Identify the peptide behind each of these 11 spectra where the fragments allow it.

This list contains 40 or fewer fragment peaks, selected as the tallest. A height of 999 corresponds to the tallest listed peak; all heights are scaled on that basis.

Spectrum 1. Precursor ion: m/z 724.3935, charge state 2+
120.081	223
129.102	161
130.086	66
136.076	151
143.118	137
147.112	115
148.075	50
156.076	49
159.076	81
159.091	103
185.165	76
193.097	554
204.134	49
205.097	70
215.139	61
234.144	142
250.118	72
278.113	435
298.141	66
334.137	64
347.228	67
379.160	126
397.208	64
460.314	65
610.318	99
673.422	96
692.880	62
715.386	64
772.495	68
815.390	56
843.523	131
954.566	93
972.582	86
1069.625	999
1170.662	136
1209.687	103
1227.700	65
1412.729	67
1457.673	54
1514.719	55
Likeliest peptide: [Carbamidomethyl]-YGTPEAVNVLLSK, fairly confident, 85%
Annotated peaks:
120.081	223	?
129.102	161	y1-H2O
130.086	66	y1-NH3
136.076	151	Imm-Y
143.118	137	?
147.112	115	y1
148.075	50	?
156.076	49	?
159.076	81	internal GT
159.091	103	?
185.165	76	?
193.097	554	a1
204.134	49	?
205.097	70	?
215.139	61	?
234.144	142	y2
250.118	72	a2
278.113	435	b2
298.141	66	internal PEA
334.137	64	?
347.228	67	y3
379.160	126	b3
397.208	64	internal PEAV
460.314	65	y4
610.318	99	internal PEAVNV
673.422	96	y6
692.880	62	?
715.386	64	parent-H2O++
772.495	68	y7
815.390	56	?
843.523	131	y8
954.566	93	y9-H2O
972.582	86	y9
1069.625	999	y10
1170.662	136	y11
1209.687	103	y12-H2O
1227.700	65	y12
1412.729	67	?
1457.673	54	?
1514.719	55	?

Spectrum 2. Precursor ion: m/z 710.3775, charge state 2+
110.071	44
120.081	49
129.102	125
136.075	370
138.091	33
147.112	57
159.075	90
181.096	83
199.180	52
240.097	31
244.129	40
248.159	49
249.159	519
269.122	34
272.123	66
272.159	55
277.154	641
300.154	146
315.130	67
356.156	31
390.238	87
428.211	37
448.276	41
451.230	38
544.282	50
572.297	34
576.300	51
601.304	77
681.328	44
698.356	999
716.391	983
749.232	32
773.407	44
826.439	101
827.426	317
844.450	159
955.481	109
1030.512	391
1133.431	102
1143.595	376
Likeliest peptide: YLIE[Carbamidomethyl]QPGNSITK, fairly confident, 90%
Annotated peaks:
110.071	44	?
120.081	49	?
129.102	125	y1-H2O
136.075	370	Imm-Y
138.091	33	?
147.112	57	y1
159.075	90	?
181.096	83	?
199.180	52	?
240.097	31	?
244.129	40	?
248.159	49	y2
249.159	519	a2
269.122	34	internal PGN
272.123	66	?
272.159	55	internal IE[Carbamidomethyl]-CO
277.154	641	b2
300.154	146	internal IE[Carbamidomethyl]
315.130	67	internal E[Carbamidomethyl]Q
356.156	31	internal PGNS
390.238	87	b3
428.211	37	internal IE[Carbamidomethyl]Q
448.276	41	y4
451.230	38	?
544.282	50	?
572.297	34	y10++
576.300	51	b4
601.304	77	?
681.328	44	?
698.356	999	?
716.391	983	y7
749.232	32	?
773.407	44	?
826.439	101	y8-H2O
827.426	317	y8-NH3
844.450	159	y8
955.481	109	?
1030.512	391	y9
1133.431	102	?
1143.595	376	y10

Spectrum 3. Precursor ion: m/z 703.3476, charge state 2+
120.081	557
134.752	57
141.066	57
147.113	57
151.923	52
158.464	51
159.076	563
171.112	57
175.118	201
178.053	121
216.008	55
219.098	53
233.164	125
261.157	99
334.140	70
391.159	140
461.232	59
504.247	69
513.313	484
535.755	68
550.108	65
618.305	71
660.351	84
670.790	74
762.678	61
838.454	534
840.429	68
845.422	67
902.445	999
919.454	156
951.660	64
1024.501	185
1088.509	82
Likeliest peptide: IGFE[Carbamidomethyl]GGQM[Oxidation]PLQR, leaning, 75%
Annotated peaks:
120.081	557	Imm-F
134.752	57	?
141.066	57	?
147.113	57	?
151.923	52	?
158.464	51	?
159.076	563	?
171.112	57	b2
175.118	201	y1
178.053	121	?
216.008	55	?
219.098	53	?
233.164	125	?
261.157	99	?
334.140	70	internal FE[Carbamidomethyl]
391.159	140	internal GFE[Carbamidomethyl]
461.232	59	?
504.247	69	b4
513.313	484	y4
535.755	68	y9-H2O++
550.108	65	?
618.305	71	y10++
660.351	84	y5
670.790	74	?
762.678	61	?
838.454	534	y8-CH4SO
840.429	68	?
845.422	67	y7
902.445	999	y8
919.454	156	?
951.660	64	?
1024.501	185	?
1088.509	82	y9

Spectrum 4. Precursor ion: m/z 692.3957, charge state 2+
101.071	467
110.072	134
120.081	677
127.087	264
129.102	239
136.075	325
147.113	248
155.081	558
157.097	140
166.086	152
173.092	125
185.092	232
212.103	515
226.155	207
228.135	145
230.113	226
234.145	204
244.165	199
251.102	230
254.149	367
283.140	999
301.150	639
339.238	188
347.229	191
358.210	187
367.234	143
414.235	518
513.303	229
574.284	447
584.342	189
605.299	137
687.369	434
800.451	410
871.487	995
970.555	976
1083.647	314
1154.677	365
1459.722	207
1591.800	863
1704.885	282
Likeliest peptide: [Carbamidomethyl]-ATAIVAILSENPK, leaning, 70%
Annotated peaks:
101.071	467	a1
110.072	134	?
120.081	677	?
127.087	264	?
129.102	239	y1-H2O
136.075	325	?
147.113	248	y1
155.081	558	internal TA-H2O
157.097	140	?
166.086	152	?
173.092	125	internal TA
185.092	232	?
212.103	515	b2-H2O
226.155	207	y2-H2O
228.135	145	?
230.113	226	b2
234.145	204	?
244.165	199	y2
251.102	230	?
254.149	367	?
283.140	999	b3-H2O
301.150	639	b3
339.238	188	?
347.229	191	?
358.210	187	y3
367.234	143	?
414.235	518	b4
513.303	229	b5
574.284	447	y5
584.342	189	b6
605.299	137	?
687.369	434	y6
800.451	410	y7
871.487	995	y8
970.555	976	y9
1083.647	314	y10
1154.677	365	y11
1459.722	207	?
1591.800	863	?
1704.885	282	?

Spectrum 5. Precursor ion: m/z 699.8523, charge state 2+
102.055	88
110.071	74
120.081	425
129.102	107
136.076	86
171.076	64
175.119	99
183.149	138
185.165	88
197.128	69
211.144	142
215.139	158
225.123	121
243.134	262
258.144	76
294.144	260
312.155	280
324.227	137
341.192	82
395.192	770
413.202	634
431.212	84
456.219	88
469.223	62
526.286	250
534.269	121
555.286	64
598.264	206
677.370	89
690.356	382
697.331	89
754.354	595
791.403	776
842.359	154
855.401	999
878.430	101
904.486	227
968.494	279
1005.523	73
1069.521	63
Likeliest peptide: [Formyl]-LTSTITGVEM[Oxidation]FR, fairly confident, 85%
Annotated peaks:
102.055	88	Imm-E
110.071	74	?
120.081	425	Imm-F
129.102	107	?
136.076	86	?
171.076	64	?
175.119	99	y1
183.149	138	?
185.165	88	?
197.128	69	?
211.144	142	?
215.139	158	a2
225.123	121	b2-H2O
243.134	262	b2
258.144	76	internal TGV
294.144	260	?
312.155	280	b3-H2O
324.227	137	?
341.192	82	?
395.192	770	?
413.202	634	b4-H2O
431.212	84	b4
456.219	88	?
469.223	62	y3
526.286	250	b5-H2O
534.269	121	y4-CH4SO
555.286	64	?
598.264	206	y4
677.370	89	?
690.356	382	y6-CH4SO
697.331	89	y5
754.354	595	y6
791.403	776	y7-CH4SO
842.359	154	?
855.401	999	y7
878.430	101	?
904.486	227	y8-CH4SO
968.494	279	y8
1005.523	73	?
1069.521	63	?

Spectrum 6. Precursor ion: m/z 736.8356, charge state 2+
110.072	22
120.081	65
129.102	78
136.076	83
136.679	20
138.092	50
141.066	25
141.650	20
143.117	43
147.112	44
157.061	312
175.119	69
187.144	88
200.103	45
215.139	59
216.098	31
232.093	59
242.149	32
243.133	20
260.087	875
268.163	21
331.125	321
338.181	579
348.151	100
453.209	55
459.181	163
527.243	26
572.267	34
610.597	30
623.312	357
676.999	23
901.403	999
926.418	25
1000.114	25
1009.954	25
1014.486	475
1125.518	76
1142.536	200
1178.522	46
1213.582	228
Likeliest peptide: SD[Carbamidomethyl]AQIYDGLDYR, tentative, 40%; [Carbamidomethyl]-SDAQIYDGLDYR, doubtful, 35%
The fragments leave the site open.
Annotated peaks under the best match:
110.072	22	?
120.081	65	?
129.102	78	?
136.076	83	Imm-Y
136.679	20	?
138.092	50	?
141.066	25	?
141.650	20	?
143.117	43	?
147.112	44	?
157.061	312	?
175.119	69	y1
187.144	88	?
200.103	45	internal AQ
215.139	59	?
216.098	31	?
232.093	59	a2
242.149	32	internal QI
243.133	20	?
260.087	875	b2
268.163	21	?
331.125	321	b3
338.181	579	y2
348.151	100	?
453.209	55	y3
459.181	163	b4
527.243	26	?
572.267	34	b5
610.597	30	?
623.312	357	y5
676.999	23	?
901.403	999	y7
926.418	25	?
1000.114	25	?
1009.954	25	?
1014.486	475	y8
1125.518	76	y9-NH3
1142.536	200	y9
1178.522	46	?
1213.582	228	y10

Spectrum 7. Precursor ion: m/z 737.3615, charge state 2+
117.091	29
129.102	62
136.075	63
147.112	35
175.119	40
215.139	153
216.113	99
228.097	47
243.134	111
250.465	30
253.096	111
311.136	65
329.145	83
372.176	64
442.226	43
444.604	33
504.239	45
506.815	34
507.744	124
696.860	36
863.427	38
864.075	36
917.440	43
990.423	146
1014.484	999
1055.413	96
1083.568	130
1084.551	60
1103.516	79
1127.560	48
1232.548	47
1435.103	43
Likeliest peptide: GSTTLPD[Carbamidomethyl]VEDINR, doubtful, 15%; GSTTLPDVED[Carbamidomethyl]INR, doubtful, 15%; GSTTLPDVE[Carbamidomethyl]DINR, doubtful, 10%
The fragments leave the site open.
Annotated peaks under the best match:
117.091	29	?
129.102	62	?
136.075	63	?
147.112	35	?
175.119	40	y1
215.139	153	internal TL
216.113	99	?
228.097	47	b3-H2O
243.134	111	?
250.465	30	?
253.096	111	?
311.136	65	?
329.145	83	b4-H2O
372.176	64	?
442.226	43	b5-H2O
444.604	33	?
504.239	45	?
506.815	34	?
507.744	124	y8++
696.860	36	?
863.427	38	?
864.075	36	?
917.440	43	y7
990.423	146	?
1014.484	999	y8
1055.413	96	?
1083.568	130	?
1084.551	60	?
1103.516	79	?
1127.560	48	y9
1232.548	47	?
1435.103	43	?

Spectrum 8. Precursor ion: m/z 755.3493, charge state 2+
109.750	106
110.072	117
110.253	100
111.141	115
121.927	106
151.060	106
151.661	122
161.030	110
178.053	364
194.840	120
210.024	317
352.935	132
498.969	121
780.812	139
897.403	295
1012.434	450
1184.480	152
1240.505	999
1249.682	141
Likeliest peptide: VGLGGNDSTD[Carbamidomethyl]FNTR, doubtful, 35%
Annotated peaks:
109.750	106	?
110.072	117	?
110.253	100	?
111.141	115	?
121.927	106	?
151.060	106	?
151.661	122	?
161.030	110	?
178.053	364	?
194.840	120	?
210.024	317	?
352.935	132	?
498.969	121	?
780.812	139	?
897.403	295	y7
1012.434	450	y8
1184.480	152	?
1240.505	999	y11
1249.682	141	?

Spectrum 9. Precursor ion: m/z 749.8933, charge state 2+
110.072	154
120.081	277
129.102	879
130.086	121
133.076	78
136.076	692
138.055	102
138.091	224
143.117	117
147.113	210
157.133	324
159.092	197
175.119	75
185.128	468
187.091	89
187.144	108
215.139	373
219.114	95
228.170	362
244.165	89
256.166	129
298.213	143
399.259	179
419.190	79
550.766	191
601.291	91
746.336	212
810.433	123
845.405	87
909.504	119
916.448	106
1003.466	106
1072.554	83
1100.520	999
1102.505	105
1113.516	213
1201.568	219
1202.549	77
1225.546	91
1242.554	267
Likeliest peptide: ALITPSAVSYYE[Carbamidomethyl]K, leaning, 70%
Annotated peaks:
110.072	154	?
120.081	277	?
129.102	879	y1-H2O
130.086	121	y1-NH3
133.076	78	?
136.076	692	Imm-Y
138.055	102	?
138.091	224	?
143.117	117	?
147.113	210	y1
157.133	324	a2
159.092	197	?
175.119	75	?
185.128	468	b2
187.091	89	?
187.144	108	internal IT-CO
215.139	373	internal IT
219.114	95	?
228.170	362	?
244.165	89	?
256.166	129	?
298.213	143	b3
399.259	179	b4
419.190	79	?
550.766	191	y9++
601.291	91	y10++
746.336	212	y5
810.433	123	?
845.405	87	y6
909.504	119	?
916.448	106	y7
1003.466	106	y8
1072.554	83	?
1100.520	999	y9
1102.505	105	?
1113.516	213	?
1201.568	219	y10
1202.549	77	?
1225.546	91	?
1242.554	267	?

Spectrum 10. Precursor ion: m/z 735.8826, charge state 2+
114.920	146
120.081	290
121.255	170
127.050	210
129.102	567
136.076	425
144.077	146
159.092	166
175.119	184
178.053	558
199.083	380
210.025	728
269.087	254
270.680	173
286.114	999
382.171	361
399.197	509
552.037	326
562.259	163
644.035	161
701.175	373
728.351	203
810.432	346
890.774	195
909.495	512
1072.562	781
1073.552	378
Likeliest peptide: unidentified

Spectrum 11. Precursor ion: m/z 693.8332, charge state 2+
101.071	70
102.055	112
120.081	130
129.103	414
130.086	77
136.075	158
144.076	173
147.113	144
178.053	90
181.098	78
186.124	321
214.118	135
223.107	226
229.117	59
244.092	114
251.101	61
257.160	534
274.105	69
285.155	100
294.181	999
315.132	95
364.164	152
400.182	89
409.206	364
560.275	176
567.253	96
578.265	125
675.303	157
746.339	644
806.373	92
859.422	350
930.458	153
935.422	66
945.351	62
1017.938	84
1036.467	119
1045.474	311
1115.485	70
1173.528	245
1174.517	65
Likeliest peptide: NVQDAIADAE[Carbamidomethyl]QR, leaning, 70%
Annotated peaks:
101.071	70	Imm-Q
102.055	112	?
120.081	130	?
129.103	414	?
130.086	77	?
136.075	158	?
144.076	173	?
147.113	144	?
178.053	90	?
181.098	78	?
186.124	321	a2
214.118	135	b2
223.107	226	?
229.117	59	?
244.092	114	?
251.101	61	?
257.160	534	?
274.105	69	?
285.155	100	?
294.181	999	?
315.132	95	?
364.164	152	?
400.182	89	?
409.206	364	?
560.275	176	y4
567.253	96	?
578.265	125	y10-H2O++
675.303	157	y5
746.339	644	y6
806.373	92	?
859.422	350	y7
930.458	153	y8
935.422	66	?
945.351	62	?
1017.938	84	?
1036.467	119	?
1045.474	311	y9
1115.485	70	?
1173.528	245	y10
1174.517	65	?

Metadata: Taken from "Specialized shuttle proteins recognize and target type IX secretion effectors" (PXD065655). Sample organism: Flavobacterium johnsoniae. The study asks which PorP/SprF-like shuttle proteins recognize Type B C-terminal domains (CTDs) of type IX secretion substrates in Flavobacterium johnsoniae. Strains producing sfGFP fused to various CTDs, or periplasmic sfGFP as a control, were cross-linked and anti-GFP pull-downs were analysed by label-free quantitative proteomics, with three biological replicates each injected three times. Enzymatic digestion was performed using trypsin. Recorded on Q Exactive Plus. Fragment peaks have been charge-reduced to 1+ wherever their charge could be determined.